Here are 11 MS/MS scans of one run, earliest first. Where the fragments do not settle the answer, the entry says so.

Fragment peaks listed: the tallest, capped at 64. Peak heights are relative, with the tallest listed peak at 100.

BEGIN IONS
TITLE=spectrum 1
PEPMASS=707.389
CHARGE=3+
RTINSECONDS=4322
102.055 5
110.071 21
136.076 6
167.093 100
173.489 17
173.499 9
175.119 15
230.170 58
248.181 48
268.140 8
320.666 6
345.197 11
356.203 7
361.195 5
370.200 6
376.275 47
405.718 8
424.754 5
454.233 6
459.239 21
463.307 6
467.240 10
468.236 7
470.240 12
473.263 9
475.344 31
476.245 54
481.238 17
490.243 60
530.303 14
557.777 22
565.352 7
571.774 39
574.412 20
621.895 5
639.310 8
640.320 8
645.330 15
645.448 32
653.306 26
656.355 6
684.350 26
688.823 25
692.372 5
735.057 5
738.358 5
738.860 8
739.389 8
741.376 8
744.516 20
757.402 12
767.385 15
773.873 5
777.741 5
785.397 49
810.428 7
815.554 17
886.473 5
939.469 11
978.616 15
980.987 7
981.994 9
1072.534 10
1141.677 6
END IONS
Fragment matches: y1 +K(tmt) (376.28) | y2 +V (475.34) | y3 +V (574.41) | y4 +A (645.45) | y5 +V (744.52) | y6 +A (815.55) | y7 +Y (978.62) | y8 +Y (1141.68) | b1 +(tmt)-D (345.20) | b2 +N (459.24) | b4 +PQ (684.35) | b5 +T (785.40) | b6^2+ +H(cam) (490.24) | b7^2+ +Y (571.77) | b8^2+ +Y (653.31) | b9^2+ +A (688.82) | b10^2+ +V (738.36) | b11^2+ +A (773.87) | b5-H2O (767.39) | b6-H2O^2+ (481.24) | a4 (656.36) | a5 (757.40) | immonium H (110.07) | immonium Y (136.08) | cleaved tag (230.17) | b10^2+ isotope (738.86)
Proposed peptide: (tmt)-DNPQTH(cam)YYAVAVVK(tmt)
Reliability: probable
Cleavages seen: 12 of 13; Neutral mass: 2119.145 Da; Order taken from the database: P3-Q4

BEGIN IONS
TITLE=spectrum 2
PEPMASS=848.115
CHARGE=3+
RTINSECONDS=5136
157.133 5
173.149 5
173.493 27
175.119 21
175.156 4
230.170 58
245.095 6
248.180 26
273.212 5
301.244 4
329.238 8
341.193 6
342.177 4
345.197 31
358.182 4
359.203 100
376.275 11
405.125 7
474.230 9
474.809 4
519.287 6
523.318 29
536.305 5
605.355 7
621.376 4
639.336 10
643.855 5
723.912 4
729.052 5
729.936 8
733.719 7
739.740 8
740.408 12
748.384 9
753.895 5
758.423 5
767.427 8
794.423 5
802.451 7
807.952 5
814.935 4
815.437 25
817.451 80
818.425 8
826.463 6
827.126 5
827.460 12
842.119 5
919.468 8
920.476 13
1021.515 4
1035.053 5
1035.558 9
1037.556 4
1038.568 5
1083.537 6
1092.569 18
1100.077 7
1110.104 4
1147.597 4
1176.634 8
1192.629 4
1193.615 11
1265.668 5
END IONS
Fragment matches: y1 +R (175.12) | y3 +PS (359.20) | y4 +D (474.23) | y9^2+ (639.34) | b1 +(tmt)-N(deam) (345.20) | b5 (1037.56) | b5^2+ (519.29) | b7 +LD (1265.67) | b12^2+ (1035.05) | b13^2+ +D (1092.57) | y3-H2O (341.19) | y3-NH3 (342.18) | parent-H2O^3+ (842.12) | cleaved tag (230.17) | b12^2+ isotope (1035.56) | b5 isotope (1038.57)
Proposed peptide: (tmt)-N(deam)GK(tmt)YDLDFK(tmt)SPDDPSR
Reliability: likely
Neutral mass: 2541.323 Da

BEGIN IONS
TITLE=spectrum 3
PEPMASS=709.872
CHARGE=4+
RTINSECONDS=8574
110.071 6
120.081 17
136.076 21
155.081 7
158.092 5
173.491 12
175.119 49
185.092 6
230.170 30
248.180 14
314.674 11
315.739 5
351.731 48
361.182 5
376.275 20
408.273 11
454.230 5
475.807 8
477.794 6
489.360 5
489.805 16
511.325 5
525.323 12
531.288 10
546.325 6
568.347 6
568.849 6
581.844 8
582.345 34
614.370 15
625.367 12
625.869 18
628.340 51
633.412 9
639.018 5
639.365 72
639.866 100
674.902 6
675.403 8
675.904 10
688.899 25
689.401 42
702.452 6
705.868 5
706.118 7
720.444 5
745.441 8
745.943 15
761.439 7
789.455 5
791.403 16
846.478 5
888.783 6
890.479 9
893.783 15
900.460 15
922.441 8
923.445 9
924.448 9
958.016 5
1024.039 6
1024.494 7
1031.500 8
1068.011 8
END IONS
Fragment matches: nothing assigned
Proposed peptide: unknown
Neutral mass: 2835.459 Da

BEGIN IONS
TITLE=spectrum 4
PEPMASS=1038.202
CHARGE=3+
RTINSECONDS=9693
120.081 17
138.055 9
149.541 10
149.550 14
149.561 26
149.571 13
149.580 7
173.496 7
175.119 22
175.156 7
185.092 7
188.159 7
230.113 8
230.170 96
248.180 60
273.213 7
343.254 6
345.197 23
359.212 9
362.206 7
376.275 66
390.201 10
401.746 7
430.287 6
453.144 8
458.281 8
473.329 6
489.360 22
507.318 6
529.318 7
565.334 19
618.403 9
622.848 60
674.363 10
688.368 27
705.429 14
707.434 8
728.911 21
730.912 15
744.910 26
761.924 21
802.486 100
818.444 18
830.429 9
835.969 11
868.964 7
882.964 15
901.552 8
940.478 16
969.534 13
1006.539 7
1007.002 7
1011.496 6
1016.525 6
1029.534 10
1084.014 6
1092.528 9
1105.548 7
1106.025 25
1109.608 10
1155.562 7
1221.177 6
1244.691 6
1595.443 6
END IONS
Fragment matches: y1 +K(tmt) (376.28) | y2 +L (489.36) | y3 +E (618.40) | y4 +S (705.43) | y5 +P (802.49) | y5^2+ (401.75) | y6 +V (901.55) | b1 +(tmt)-D (345.20) | b2 +L (458.28) | b3 +A (529.32) | b6^2+ +QK(tmt)D (565.33) | b7 +D (1244.69) | b7^2+ (622.85) | b8^2+ +M (688.37) | b9^2+ +I (744.91) | b10^2+ +F (818.44) | b11^2+ +E (882.96) | b12^2+ +D (940.48) | b15^2+ +C(cam)GN (1106.03) | b16^2+ +V (1155.56) | b13-H2O^2+ (1011.50) | a2 (430.29) | internal-PS (185.09) | internal-IFE (390.20) | immonium F (120.08) | cleaved tag (230.17)
Proposed peptide: (tmt)-DLAQK(tmt)DDMIFEDC(cam)GNVPSELK(tmt) as its M+1 isotope
Reliability: confident
Cleavages seen: 16 of 20; Neutral mass: 3111.584 Da (M+1 peak); Order taken from the database: Q4-D6, C13-N15

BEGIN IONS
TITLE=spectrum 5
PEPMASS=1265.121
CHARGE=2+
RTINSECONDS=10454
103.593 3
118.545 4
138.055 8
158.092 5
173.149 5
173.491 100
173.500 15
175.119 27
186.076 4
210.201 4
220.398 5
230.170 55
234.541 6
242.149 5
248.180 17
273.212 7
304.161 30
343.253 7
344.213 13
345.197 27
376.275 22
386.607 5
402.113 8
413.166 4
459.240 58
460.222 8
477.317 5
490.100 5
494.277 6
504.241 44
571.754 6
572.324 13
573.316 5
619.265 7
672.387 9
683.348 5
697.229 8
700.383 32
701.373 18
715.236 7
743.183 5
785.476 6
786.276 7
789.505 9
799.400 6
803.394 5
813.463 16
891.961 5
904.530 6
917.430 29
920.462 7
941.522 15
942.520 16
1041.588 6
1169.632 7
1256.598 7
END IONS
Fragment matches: y1 +R (175.12) | y2 +E (304.16) | y4 +AE (504.24) | y5 +D (619.27) | y7 +LA (803.39) | y8 +N (917.43) | b1 +(tmt)-N (344.21) | b2 +D (459.24) | b3 +L (572.32) | b4 +Q (700.38) | b5 +L (813.46) | b8 +Q(deam)VQ (1169.63) | y1-NH3 (158.09) | y10-H2O^2+ (571.75) | a4 (672.39) | a5 (785.48) | parent-NH3^2+ (1256.60) | internal-LQ (242.15) | cleaved tag (230.17)
Proposed peptide: (tmt)-NDLQLQ(deam)VQAEQDNLADAEER
Reliability: possible
Lower-ranked matches: (tmt)-NDLQLQVQAEQDNLADAEER as its M+1 isotope [unlikely]; (tmt)-NDLQLQVQ(deam)AEQDNLADAEER [unlikely]
Neutral mass: 2528.227 Da

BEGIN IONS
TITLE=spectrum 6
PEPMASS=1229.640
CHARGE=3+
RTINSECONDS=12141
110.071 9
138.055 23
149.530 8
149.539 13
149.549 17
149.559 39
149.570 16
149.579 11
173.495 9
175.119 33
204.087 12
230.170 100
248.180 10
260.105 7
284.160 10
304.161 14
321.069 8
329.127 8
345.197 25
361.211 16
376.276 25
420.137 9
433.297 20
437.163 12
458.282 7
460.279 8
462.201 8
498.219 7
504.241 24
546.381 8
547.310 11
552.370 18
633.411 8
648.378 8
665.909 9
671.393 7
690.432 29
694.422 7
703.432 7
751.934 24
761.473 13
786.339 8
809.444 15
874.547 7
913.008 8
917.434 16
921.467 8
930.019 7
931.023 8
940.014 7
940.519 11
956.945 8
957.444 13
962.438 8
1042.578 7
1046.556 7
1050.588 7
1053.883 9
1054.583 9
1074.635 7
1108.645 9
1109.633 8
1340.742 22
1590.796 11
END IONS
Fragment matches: y1 +R (175.12) | y2 +E (304.16) | y4 +AE (504.24) | y8 (917.43) | b1 +(tmt)-M (361.21) | b2 +V (460.28) | b3 +S (547.31) | b8^2+ (694.42) | b9^2+ +N(deam) (751.93) | b10^2+ +D (809.44) | b12^2+ +LQ (930.02) | b14^2+ +LQ (1050.59) | cleaved tag (230.17)
Proposed peptide: (tmt)-MVSLLQEK(tmt)N(deam)DLQLQVQAEQDNLADAEER
Reliability: probable
Cleavages seen: 12 of 27; Neutral mass: 3685.898 Da; Order taken from the database: L4-K8, L11-Q12, L13-Q14, V15-D20, N21-D24, A25-E26

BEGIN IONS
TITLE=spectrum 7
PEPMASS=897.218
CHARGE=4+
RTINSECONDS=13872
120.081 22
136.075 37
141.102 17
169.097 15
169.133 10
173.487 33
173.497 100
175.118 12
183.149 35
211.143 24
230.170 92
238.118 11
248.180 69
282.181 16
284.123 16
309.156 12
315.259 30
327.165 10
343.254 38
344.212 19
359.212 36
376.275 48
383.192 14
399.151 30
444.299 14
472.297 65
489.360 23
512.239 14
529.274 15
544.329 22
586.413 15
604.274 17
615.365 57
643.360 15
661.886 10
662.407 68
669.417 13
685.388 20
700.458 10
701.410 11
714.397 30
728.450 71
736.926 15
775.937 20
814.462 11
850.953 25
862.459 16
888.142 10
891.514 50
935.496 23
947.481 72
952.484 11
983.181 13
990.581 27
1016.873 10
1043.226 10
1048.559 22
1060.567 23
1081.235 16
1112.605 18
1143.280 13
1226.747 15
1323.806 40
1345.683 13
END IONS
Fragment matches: y1 +R (175.12) | y8 (862.46) | y10 +HL (1112.61) | y16^2+ (850.95) | b3 +(tmt)-SVQ (544.33) | b4 +A (615.37) | b5 +I (728.45) | b6 +Y (891.51) | b7 +V (990.58) | a5 (700.46) | internal-PAD (284.12) | internal-VPAD (383.19) | internal-PADD (399.15) | immonium F (120.08) | immonium Y (136.08) | cleaved tag (230.17)
Proposed peptide: (tmt)-SVQAIYVPADDLTDPAPATTFAHLDATTVLSR
Reliability: probable
Cleavages seen: 9 of 31; Neutral mass: 3584.843 Da; Order taken from the database: S1-Q3, P8-A16, P17-A22, H23-L24, D25-S31

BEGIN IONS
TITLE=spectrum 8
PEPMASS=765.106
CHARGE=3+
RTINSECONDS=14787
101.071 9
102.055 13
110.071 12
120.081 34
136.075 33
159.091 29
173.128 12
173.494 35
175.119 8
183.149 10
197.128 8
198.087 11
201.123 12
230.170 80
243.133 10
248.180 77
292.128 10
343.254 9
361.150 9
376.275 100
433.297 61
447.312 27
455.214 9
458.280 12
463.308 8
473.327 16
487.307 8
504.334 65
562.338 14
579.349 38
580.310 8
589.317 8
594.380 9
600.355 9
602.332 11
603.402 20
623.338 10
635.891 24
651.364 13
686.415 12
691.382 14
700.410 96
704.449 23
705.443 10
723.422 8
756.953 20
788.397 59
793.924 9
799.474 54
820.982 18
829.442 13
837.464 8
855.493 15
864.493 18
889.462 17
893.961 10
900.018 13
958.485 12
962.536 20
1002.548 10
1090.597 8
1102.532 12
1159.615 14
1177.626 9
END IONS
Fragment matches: y1 +K(tmt) (376.28) | y2 +A (447.31) | y3 +G (504.33) | y4 +V (603.40) | y5 +T (704.45) | b1 +(tmt)-K(succ) (458.28) | b3 +LE (700.41) | b4 +V (799.47) | b5 +Y (962.54) | b6 +Q (1090.60) | b7 +S (1177.63) | b7^2+ (589.32) | y3-NH3 (487.31) | b7-H2O (1159.62) | b7-H2O^2+ (580.31) | immonium Q (101.07) | immonium E (102.06) | immonium Y (136.08) | cleaved tag (230.17)
Proposed peptide: (tmt)-K(succ)LEVYQSIADLTVGAK(tmt)
Reliability: probable
Cleavages seen: 11 of 15; Neutral mass: 2292.296 Da; Order taken from the database: L2-E3, I8-L11

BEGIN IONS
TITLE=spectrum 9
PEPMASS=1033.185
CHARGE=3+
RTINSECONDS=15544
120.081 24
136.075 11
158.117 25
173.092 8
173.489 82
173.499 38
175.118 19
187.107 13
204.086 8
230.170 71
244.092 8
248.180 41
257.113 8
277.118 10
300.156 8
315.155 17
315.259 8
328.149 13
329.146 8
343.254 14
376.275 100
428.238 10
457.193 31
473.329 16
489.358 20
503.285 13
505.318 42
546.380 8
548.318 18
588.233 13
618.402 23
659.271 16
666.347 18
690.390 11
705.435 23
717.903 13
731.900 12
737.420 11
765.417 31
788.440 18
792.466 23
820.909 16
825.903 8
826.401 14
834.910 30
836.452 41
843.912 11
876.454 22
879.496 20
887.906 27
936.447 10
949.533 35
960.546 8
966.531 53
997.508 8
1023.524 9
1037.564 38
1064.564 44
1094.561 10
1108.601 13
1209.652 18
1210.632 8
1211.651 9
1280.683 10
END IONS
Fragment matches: y4 (705.44) | y5 +S (792.47) | y6 +S (879.50) | y7 +S (966.53) | b1 +(tmt)-L (343.25) | b2 +C(cam) (503.29) | b3 +Y (666.35) | b4 +V (765.42) | b5 +A (836.45) | b6 +L (949.53) | b7 +D (1064.56) | a1 (315.26) | a4 (737.42) | internal-ALD (300.16) | immonium F (120.08) | immonium Y (136.08) | cleaved tag (230.17)
Proposed peptide: (tmt)-LC(cam)YVALDFENEM(ox)ATAASSSSLEK(tmt)S
Reliability: probable
Cleavages seen: 11 of 23; Neutral mass: 3096.533 Da; Order taken from the database: F8-S17, L21-S24

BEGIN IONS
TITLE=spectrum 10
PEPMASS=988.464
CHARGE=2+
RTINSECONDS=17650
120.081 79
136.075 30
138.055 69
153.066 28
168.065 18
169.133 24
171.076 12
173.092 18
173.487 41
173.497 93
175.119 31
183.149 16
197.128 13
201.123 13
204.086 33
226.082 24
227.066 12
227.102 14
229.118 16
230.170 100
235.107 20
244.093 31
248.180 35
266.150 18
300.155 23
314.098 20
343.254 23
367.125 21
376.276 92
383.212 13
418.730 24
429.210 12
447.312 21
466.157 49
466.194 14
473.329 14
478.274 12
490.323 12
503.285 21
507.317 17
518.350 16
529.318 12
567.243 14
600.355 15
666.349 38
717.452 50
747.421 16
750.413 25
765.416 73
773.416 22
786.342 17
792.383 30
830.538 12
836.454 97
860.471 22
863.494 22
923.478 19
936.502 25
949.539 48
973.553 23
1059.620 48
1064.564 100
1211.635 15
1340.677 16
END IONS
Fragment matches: b1 +(tmt)-L (343.25) | b2 +C(cam) (503.29) | b3 +Y (666.35) | b4 +V (765.42) | b5 +A (836.45) | b6 +L (949.54) | b7 +D (1064.56) | b8 +F (1211.64) | b9 +E (1340.68) | y2-H2O (173.09) | internal-ALD (300.16) | immonium F (120.08) | immonium Y (136.08) | cleaved tag (230.17)
Proposed peptide: (tmt)-LC(cam)YVALDFENEMATA
Reliability: confident
Cleavages seen: 9 of 14; Neutral mass: 1974.913 Da; Order taken from the database: N10-A15

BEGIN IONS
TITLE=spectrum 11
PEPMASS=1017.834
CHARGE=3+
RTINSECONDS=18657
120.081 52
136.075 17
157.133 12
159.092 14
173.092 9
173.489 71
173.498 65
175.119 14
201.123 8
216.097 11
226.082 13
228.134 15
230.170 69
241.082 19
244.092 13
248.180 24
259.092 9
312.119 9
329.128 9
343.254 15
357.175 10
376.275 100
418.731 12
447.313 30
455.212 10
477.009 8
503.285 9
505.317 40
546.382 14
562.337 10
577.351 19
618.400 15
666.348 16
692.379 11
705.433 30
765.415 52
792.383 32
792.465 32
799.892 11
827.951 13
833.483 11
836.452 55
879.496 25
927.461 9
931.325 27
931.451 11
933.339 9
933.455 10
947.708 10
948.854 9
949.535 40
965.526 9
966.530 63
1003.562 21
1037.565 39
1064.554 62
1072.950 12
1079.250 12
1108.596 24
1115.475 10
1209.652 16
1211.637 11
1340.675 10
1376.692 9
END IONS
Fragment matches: b1 +(tmt)-L (343.25) | b2 +C(cam) (503.29) | b3 +Y (666.35) | b4 +V (765.42) | b5 +A (836.45) | b6 +L (949.54) | b7 +D (1064.55) | b8 +F (1211.64) | b9 +E (1340.68) | internal-VGA (228.13) | immonium F (120.08) | immonium Y (136.08) | cleaved tag (230.17)
Proposed peptide: (tmt)-LC(cam)YVALDFEQEM(ox)VGAAASPSLERSY
Reliability: likely
Lower-ranked matches: (tmt)-LC(cam)YVALDFEQEMVGAAASP(ox)SLERSY [unlikely]
Positional isomers that this scan does not fully resolve.
Neutral mass: 3050.480 Da

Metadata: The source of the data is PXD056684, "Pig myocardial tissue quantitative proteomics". This one is from Sus scrofa domesticus. Sample details: strain: Large White; material: myocardial tissue. enzyme=trypsin. Instrument and fragmentation method: Orbitrap Fusion, HCD.